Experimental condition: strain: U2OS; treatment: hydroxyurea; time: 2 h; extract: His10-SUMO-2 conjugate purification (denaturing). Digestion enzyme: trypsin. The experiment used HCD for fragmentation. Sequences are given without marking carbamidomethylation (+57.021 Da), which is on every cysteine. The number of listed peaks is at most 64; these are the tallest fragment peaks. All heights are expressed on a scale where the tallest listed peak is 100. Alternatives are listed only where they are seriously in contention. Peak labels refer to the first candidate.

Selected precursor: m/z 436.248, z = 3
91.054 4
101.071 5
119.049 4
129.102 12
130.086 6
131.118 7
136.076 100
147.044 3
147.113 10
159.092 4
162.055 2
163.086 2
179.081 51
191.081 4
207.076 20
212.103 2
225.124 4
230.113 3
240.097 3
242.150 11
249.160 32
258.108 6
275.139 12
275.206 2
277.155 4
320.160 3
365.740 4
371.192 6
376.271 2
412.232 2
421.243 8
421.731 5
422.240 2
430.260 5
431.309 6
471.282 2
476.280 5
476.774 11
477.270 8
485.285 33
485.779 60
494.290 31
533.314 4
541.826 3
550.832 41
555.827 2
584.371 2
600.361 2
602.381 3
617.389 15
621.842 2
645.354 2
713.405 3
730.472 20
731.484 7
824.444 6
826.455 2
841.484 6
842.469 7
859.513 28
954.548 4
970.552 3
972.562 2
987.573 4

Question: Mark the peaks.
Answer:
y1: 147.113
y2: 275.206
y3: 431.309
y4: 617.389
y5: 730.472
y5^2: 365.740
y6: 859.513
y6^2: 430.260
y7: 987.573
y7^2: 494.290
y8^2: 550.832
b1: 207.076
b2: 320.160
y1-H2O: 129.102
y1-NH3: 130.086
y4-NH3: 600.361
y7-NH3: 970.552
y7-H2O^2: 485.285
y7-NH3^2: 485.779
y8-H2O^2: 541.826
a1: 179.081
internal QE-CO: 230.113
internal QE-H2O: 240.097
internal IQ: 242.150
internal QE: 258.108
internal IQE: 371.192
internal WRK: 471.282
imm(Q): 101.071
imm(Y): 136.076
imm(W): 159.092

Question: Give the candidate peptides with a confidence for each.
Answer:
1) [+43.0058]-YIQELWRKK (99%)